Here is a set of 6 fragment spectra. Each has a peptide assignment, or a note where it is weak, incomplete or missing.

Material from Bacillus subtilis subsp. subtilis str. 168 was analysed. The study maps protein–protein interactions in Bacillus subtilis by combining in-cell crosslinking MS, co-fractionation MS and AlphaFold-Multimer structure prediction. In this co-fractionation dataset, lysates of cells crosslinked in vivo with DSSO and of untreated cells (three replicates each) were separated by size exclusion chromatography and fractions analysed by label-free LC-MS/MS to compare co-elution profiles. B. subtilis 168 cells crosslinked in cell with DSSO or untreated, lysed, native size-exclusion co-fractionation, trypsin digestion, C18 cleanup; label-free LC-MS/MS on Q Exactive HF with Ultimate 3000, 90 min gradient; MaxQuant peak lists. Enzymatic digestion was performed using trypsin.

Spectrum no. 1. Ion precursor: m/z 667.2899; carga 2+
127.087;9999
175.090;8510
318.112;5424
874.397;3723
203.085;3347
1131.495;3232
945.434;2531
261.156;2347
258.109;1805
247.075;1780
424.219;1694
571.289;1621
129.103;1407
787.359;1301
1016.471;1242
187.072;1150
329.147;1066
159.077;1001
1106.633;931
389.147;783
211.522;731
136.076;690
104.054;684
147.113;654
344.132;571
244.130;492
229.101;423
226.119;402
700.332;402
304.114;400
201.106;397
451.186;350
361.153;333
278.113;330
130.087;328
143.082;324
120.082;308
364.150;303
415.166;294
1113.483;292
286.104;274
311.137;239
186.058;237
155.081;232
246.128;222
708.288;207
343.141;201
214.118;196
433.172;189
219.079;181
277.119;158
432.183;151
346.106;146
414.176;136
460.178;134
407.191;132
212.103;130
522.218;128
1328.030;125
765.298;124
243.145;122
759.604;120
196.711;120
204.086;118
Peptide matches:
1) AMDAASSEFYNK 99%
Annotated peaks: 147.113 [y1], 261.156 [y2], 424.219 [y3], 571.289 [y4], 700.332 [y5], 787.359 [y6], 874.397 [y7], 945.434 [y8], 1016.471 [y9], 1131.495 [y10], 203.085 [b2], 318.112 [b3], 389.147 [b4], 129.103 [y1-H2O], 130.087 [y1-NH3], 243.145 [y2-H2O], 244.130 [y2-NH3], 407.191 [y3-NH3], 1113.483 [y10-H2O], 175.090 [a2], 361.153 [a4], 143.082 [internal AA], 159.077 [internal AS], 187.072 [internal DA], 219.079 [internal MD-CO], 247.075 [internal MD], 258.109 [internal DAA], 277.119 [internal EF], 278.113 [internal YN], 286.104 [internal SSE-H2O], 304.114 [internal SSE], 311.137 [internal FY], 364.150 [internal SEF], 451.186 [internal SSEF], 104.054 [immonium M], 120.082 [immonium F], 136.076 [immonium Y]

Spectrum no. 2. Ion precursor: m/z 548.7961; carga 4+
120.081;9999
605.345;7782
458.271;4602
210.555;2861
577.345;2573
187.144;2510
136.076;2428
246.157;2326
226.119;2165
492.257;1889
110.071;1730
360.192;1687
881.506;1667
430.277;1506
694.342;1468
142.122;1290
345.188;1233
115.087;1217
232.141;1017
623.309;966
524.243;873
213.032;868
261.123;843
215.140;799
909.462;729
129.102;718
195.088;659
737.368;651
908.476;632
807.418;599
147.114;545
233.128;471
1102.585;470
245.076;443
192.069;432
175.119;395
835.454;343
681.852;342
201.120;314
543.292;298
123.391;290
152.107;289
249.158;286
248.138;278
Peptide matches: none found

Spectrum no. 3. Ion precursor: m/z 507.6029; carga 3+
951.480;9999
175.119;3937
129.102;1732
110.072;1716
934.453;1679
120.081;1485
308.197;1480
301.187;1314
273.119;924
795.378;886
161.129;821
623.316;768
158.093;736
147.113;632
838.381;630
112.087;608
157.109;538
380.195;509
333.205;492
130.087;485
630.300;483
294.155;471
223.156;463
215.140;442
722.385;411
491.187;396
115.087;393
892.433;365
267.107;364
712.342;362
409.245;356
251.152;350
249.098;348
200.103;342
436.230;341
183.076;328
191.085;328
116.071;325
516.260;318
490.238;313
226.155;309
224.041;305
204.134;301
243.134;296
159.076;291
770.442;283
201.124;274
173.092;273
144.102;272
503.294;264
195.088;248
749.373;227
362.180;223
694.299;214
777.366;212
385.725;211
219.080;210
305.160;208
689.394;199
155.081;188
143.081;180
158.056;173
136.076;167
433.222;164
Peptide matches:
1) IEHIEEPKTE(me)PGK 35%
Annotated peaks: 147.113 [y1], 204.134 [y2], 301.187 [y3], 770.442 [y7], 385.725 [y7 2+], 243.134 [b2], 380.195 [b3], 129.102 [y1-H2O], 130.087 [y1-NH3], 362.180 [b3-H2O], 215.140 [a2], 110.072 [immonium H]

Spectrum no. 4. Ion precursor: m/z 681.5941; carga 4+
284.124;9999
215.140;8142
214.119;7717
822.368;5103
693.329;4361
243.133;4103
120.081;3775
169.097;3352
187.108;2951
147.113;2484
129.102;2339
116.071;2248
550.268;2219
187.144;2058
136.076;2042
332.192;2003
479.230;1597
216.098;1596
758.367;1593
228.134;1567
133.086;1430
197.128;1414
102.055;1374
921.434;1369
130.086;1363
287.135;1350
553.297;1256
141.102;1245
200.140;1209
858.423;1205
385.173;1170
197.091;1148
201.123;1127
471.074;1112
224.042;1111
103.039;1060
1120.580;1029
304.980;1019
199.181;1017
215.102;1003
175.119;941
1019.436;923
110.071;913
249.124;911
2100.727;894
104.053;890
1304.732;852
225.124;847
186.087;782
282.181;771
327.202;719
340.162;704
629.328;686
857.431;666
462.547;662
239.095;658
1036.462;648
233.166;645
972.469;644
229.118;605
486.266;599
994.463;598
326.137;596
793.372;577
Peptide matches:
1) ELLNTLADHLLANTPADVEE(me)AM(ox)GQK 35%
Annotated peaks: 147.113 [y1], 332.192 [y3], 479.230 [y4], 550.268 [y5], 693.329 [y6], 822.368 [y7], 921.434 [y8], 1036.462 [y9], 243.133 [b2], 1304.732 [b12], 129.102 [y1-H2O], 130.086 [y1-NH3], 486.266 [y5-CH4SO], 629.328 [y6-CH4SO], 758.367 [y7-CH4SO], 857.431 [y8-CH4SO], 972.469 [y9-CH4SO], 1019.436 [y9-NH3], 793.372 [y15-H2O 2+], 225.124 [b2-H2O], 553.297 [b5-H2O], 102.055 [a1], 215.140 [a2], 284.124 [internal PAD], 287.135 [internal ANT], 385.173 [internal TPAD], 104.053 [immonium M], 110.071 [immonium H]

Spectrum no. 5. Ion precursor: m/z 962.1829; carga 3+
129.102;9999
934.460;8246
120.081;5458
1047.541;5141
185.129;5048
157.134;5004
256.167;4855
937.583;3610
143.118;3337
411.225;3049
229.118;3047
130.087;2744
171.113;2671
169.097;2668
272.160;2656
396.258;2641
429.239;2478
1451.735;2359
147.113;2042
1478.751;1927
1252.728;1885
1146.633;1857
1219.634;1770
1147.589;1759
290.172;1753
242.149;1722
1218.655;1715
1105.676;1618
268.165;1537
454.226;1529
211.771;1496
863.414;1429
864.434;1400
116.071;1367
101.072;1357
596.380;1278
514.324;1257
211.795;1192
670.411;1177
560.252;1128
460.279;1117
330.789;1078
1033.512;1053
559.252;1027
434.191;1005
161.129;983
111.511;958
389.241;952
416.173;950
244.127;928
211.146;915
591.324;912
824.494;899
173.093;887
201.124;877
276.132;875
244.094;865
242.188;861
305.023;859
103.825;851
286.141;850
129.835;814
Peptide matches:
1) IDLSLKPGLPAFQDTAAVLAE(me)EMAVE(me)K 45%
2) IDLSLKPGLPAFQDTAAVLAEE(me)MAVE(me)K 45%
The fragments leave the site open.
Annotated peaks for the leading candidate: 147.113 [y1], 290.172 [y2], 389.241 [y3], 460.279 [y4], 591.324 [y5], 863.414 [y7], 934.460 [y8], 1047.541 [y9], 229.118 [b2], 429.239 [b4], 670.411 [b6], 824.494 [b8], 937.583 [b9], 1105.676 [b11], 1252.728 [b12], 129.102 [y1-H2O], 130.087 [y1-NH3], 272.160 [y2-H2O], 1219.634 [y23-H2O 2+], 411.225 [b4-H2O], 201.124 [a2], 143.118 [internal GL-CO], 157.134 [internal LA-CO], 169.097 [internal PA], 171.113 [internal GL], 173.093 [internal TA], 185.129 [internal LA], 211.146 [internal LP], 242.149 [internal AAV], 242.188 [internal LK], 244.094 [internal QD], 268.165 [internal PGL], 559.252 [internal PAFQD], 101.072 [immonium Q], 120.081 [immonium F]

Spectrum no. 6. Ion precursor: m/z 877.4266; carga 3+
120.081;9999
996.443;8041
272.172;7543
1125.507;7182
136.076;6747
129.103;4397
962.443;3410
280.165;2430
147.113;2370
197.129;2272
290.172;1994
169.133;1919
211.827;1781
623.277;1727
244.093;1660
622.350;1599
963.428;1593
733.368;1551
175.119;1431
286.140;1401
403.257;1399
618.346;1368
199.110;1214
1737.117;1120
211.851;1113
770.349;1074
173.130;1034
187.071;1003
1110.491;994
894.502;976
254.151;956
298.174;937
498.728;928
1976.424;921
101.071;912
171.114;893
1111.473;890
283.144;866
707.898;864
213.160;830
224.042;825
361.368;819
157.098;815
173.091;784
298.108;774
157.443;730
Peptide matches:
1) GVPVTVGSVFTADQFYNDDSQIE(me)K 40%
Annotated peaks: 147.113 [y1], 290.172 [y2], 403.257 [y3], 618.346 [y5], 733.368 [y6], 962.443 [y8], 1125.507 [y9], 157.098 [b2], 254.151 [b3], 129.103 [a2], 169.133 [internal VP-CO], 173.091 [internal TA], 187.071 [internal AD], 197.129 [internal VP], 244.093 [internal DQ], 101.071 [immonium Q], 120.081 [immonium F], 136.076 [immonium Y]